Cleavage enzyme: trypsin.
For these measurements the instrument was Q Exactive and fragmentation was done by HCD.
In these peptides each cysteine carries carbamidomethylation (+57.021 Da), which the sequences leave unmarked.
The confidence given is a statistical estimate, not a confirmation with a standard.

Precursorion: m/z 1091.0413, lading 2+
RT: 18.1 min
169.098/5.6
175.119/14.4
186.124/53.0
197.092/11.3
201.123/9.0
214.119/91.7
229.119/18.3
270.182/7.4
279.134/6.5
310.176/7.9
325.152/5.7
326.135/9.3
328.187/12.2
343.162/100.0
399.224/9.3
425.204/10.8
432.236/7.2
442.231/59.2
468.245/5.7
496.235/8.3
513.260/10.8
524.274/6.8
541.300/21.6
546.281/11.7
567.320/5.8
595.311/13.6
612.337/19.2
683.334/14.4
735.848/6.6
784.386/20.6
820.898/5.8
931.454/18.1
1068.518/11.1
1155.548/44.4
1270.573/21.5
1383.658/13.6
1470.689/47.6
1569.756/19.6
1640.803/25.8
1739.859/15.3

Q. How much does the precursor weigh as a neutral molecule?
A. 2180.068 Da, from (m/z − 1.00728) × 2.

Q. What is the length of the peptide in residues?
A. A total of 19 residues.

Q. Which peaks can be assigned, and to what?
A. 175.119 is y1, 432.236 is y3, 546.281 is y4, 683.334 is y5, 784.386 is y6, 931.454 is y7, 1068.518 is y8, 1155.548 is y9, 1270.573 is y10, 1383.658 is y11, 1470.689 is y12, 735.848 is y12(2+), 1569.756 is y13, 1640.803 is y14, 820.898 is y14(2+), 1739.859 is y15, 214.119 is b2, 343.162 is b3, 442.231 is b4, 541.300 is b5, 612.337 is b6, 197.092 is b2-NH3, 325.152 is b3-H2O, 326.135 is b3-NH3, 425.204 is b4-NH3, 524.274 is b5-NH3, 595.311 is b6-NH3, 186.124 is a2, 201.123 is int(SI), 229.119 is int(VE), 270.182 is int(VVA), 310.176 is int(VEV-H2O), 328.187 is int(VEV), 399.224 is int(EVVA)

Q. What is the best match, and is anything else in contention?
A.
1. NVEVVAVSIDSHFTHNAWR (confidence 0.99)

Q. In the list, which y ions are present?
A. y1, y3, y4, y5, y6, y7, y8, y9, y10, y11, y12, y13, y14 and y15.

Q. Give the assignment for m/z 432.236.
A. m/z: 432.236 | Ion: y3 | Description: the last 3 residues (AWR), charge 1+

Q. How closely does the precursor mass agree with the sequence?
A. Calculation gives m/z 1091.0454, hence an error of -3.8 ppm.

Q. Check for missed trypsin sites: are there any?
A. No.